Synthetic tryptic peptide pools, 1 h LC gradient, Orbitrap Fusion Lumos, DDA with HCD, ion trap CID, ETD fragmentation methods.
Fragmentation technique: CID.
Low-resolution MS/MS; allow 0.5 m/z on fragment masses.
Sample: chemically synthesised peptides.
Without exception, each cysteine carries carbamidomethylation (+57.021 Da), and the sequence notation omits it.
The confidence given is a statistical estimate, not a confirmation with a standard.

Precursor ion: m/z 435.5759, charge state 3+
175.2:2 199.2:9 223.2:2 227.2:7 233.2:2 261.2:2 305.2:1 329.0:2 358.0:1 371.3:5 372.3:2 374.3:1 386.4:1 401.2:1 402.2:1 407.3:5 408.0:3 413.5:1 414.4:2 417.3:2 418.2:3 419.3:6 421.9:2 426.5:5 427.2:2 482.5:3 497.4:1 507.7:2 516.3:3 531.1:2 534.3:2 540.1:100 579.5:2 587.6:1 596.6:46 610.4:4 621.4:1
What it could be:
* ILDRWSVM[+15.9949]IR: 0.99
Mods: oxidation on M8; Elemental formula: C58H97N17O15S; Monoisotopic mass: 1303.7071 Da; Share of listed intensity explained: 74%; Backbone bonds with an ion: 5 of 9; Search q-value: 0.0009; Neutral mass: 1303.706 Da; Order not fixed by the main ion series: R4-S6, V7-I9
Fragment ions: 175.2 [y1], 534.3 [y4], 482.5 [y7 2+], 540.1 [y8 2+], 596.6 [y9 2+], 227.2 [b2], 417.3 [y3-H2O], 418.2 [y3-NH3], 516.3 [y4-H2O], 199.2 [a2]